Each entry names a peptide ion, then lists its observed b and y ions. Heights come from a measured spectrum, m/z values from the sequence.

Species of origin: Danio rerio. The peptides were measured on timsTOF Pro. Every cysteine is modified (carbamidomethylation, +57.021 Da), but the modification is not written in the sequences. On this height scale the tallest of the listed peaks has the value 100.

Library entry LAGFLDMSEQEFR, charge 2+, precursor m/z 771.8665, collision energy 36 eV
242.150 68 b3
322.187 33 y2
389.218 47 b4
451.230 32 y3
502.302 21 b5
579.289 29 y4
617.329 34 b6
708.331 26 y5
748.370 8 b7
795.363 8 y6
926.404 60 y7
964.444 43 b9
1041.431 100 y8
1092.503 8 b10
1154.515 21 y9
1301.583 8 y10
1358.604 39 y11

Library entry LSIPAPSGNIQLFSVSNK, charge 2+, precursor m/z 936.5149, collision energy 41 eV
201.123 26 b2
261.156 33 y2
314.207 28 b3
348.188 35 y3
411.260 40 b4
447.256 33 y4
482.297 82 b5
534.288 100 y5
579.350 23 b6
666.382 29 b7
681.357 60 y6
723.404 26 b8
794.441 50 y7
837.446 26 b9
922.499 29 y8
950.531 28 b10
1035.583 25 y9
1078.589 39 b11
1191.673 9 b12
1206.648 18 y11
1293.680 16 y12
1390.733 26 y13
1461.770 28 y14
1558.822 26 y15

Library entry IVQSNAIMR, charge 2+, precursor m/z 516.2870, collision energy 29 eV
306.159 46 y2
341.218 30 b3
419.243 56 y3
428.250 7 b4
490.281 26 y4
604.324 100 y5
613.330 19 b6
691.356 87 y6
819.414 99 y7
918.483 36 y8